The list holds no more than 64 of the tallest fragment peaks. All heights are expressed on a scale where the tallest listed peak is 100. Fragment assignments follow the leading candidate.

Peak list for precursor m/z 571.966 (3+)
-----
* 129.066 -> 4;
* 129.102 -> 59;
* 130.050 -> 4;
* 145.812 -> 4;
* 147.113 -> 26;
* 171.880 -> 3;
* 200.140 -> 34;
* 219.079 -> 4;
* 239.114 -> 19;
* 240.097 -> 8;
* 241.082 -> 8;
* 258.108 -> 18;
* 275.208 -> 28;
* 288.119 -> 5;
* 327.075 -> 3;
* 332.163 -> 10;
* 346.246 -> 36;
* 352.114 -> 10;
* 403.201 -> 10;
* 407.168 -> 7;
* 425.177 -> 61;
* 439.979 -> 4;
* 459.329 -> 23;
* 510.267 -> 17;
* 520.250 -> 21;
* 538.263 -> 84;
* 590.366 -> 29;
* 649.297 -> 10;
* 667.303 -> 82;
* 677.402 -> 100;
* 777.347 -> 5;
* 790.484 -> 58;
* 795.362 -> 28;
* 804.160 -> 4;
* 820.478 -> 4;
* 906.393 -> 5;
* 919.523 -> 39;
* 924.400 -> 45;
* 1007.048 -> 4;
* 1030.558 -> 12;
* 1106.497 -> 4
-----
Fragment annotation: {"129.102": "y1-H2O", "147.113": "y1", "200.140": "AK internal", "219.079": "SM internal", "239.114": "b2", "240.097": "EQ-H2O internal", "258.108": "EQ internal", "275.208": "y2", "288.119": "TGE internal", "332.163": "LSM internal", "346.246": "y3", "403.201": "SMIA internal", "407.168": "b4-H2O", "425.177": "b4", "459.329": "y4", "510.267": "a5", "520.250": "b5-H2O", "538.263": "b5", "590.366": "y5", "649.297": "b6-H2O", "667.303": "b6", "677.402": "y6", "777.347": "b7-H2O", "790.484": "y7", "795.362": "b7", "906.393": "b8-H2O", "919.523": "y8", "924.400": "b8", "1030.558": "y9-NH3"}
Possible identities:
#1 HTGEIEQELSMIAKK - 99%
Mods: none
Calculated monoisotopic mass: 1712.8767 Da
Share of listed intensity explained: 94%
Bond coverage: 12 of 14
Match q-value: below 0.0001
Precursor neutral mass: 1712.876 Da
Residues whose order the peaks leave open: H1-T2, G3-E4

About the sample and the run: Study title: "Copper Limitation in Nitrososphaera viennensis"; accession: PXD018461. Sample origin: Nitrososphaera viennensis EN76. Conditions of this sample: strain: EN76; material: cells; treatment: copper limitation (TETA chelator); time: 13 days; extract: TRIzol protein extract. Protein digestion was performed with trypsin. Spectrometer: Q Exactive Plus. The software merged each recognised isotope cluster into one peak at charge 1.